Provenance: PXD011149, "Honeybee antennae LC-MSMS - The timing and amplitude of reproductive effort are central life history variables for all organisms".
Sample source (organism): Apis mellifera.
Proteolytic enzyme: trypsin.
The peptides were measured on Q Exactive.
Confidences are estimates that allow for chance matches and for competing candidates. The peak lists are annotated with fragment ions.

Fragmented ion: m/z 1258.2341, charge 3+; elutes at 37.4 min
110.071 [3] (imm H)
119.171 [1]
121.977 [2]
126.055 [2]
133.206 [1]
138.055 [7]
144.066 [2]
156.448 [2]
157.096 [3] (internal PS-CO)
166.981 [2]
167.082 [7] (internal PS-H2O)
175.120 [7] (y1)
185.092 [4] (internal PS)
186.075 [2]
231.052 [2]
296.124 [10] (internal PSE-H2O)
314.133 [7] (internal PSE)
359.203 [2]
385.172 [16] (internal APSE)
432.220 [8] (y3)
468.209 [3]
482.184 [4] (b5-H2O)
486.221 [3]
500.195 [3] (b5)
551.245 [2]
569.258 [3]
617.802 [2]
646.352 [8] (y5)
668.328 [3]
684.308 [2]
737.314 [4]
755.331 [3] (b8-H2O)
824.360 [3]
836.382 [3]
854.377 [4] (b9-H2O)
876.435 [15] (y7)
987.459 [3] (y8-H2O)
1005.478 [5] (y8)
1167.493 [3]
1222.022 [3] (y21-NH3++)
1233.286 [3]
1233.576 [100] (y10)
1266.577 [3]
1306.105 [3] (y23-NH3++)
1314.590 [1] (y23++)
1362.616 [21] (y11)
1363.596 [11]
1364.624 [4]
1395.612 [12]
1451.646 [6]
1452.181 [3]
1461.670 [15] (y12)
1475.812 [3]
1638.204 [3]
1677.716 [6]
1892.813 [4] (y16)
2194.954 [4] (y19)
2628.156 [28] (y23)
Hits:
#1 DAPSEATTVSSVPAHQSSQSQSEVEPMETETIQER - probable, 90%
Precursor error: -5.6 ppm
Matched intensity: 72%
Bond coverage: 12 of 34
Protein: Large proline-rich protein BAG6 (LOC408889, A0A7M7L5F7)
Residues: 1038-1072
Organism: Apis mellifera
Residues whose order the peaks leave open: D1-E5, A6-V12, P13-Q16, S17-Q19, S20-E23, P26-M27, T29-E30, T31-I32, Q33-E34